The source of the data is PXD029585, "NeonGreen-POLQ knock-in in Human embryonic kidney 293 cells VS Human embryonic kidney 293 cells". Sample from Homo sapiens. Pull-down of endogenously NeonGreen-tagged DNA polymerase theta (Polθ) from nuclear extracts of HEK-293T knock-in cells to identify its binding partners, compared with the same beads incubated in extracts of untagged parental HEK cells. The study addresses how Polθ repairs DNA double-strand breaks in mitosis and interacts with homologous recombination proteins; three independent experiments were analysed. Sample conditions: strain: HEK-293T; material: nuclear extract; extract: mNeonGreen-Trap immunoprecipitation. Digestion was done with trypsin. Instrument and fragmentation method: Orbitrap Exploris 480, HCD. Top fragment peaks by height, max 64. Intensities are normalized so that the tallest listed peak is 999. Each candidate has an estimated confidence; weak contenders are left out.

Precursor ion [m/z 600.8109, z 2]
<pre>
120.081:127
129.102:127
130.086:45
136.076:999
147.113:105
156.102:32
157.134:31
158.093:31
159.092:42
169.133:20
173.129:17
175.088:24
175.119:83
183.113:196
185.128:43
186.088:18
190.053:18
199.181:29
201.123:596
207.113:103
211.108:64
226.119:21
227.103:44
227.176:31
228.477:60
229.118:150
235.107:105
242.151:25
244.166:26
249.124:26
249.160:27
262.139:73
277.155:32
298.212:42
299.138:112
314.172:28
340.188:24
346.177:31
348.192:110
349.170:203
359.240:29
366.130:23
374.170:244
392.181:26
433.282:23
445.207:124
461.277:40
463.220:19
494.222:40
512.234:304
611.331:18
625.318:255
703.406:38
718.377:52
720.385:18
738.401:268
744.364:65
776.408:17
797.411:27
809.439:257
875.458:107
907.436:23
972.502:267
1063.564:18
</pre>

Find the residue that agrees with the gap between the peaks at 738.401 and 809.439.
A residue mass of 71.037, that of alanine (A), matches the observed gap of 71.038.

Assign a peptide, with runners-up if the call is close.
EVYALLYSDK
Chance of being right: 0.99
Other contenders: none in contention

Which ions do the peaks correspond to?
147.113 y1; 262.139 y2; 349.170 y3; 512.234 y4; 625.318 y5; 738.401 y6; 809.439 y7; 972.502 y8; 229.118 b2; 392.181 b3; 463.220 b4; 129.102 y1-H2O; 130.086 y1-NH3; 494.222 y4-H2O; 720.385 y6-H2O; 211.108 b2-H2O; 374.170 b3-H2O; 445.207 b4-H2O; 201.123 a2; 157.134 int(AL-CO); 185.128 int(AL); 199.181 int(LL-CO); 207.113 int(YA-CO); 227.176 int(LL); 235.107 int(YA); 249.160 int(LY-CO); 277.155 int(LY); 298.212 int(ALL); 348.192 int(YAL); 366.130 int(YSD); 461.277 int(YALL); 136.076 immonium Y

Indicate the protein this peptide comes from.
DNA methyltransferase 1-associated protein 1 (DMAP1, Q9NPF5), residues 56 to 65.

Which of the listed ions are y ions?
y1, y2, y3, y4, y5, y6, y7 and y8.

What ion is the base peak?
What appears at m/z 136.076 is immonium Y, namely the immonium ion of tyrosine.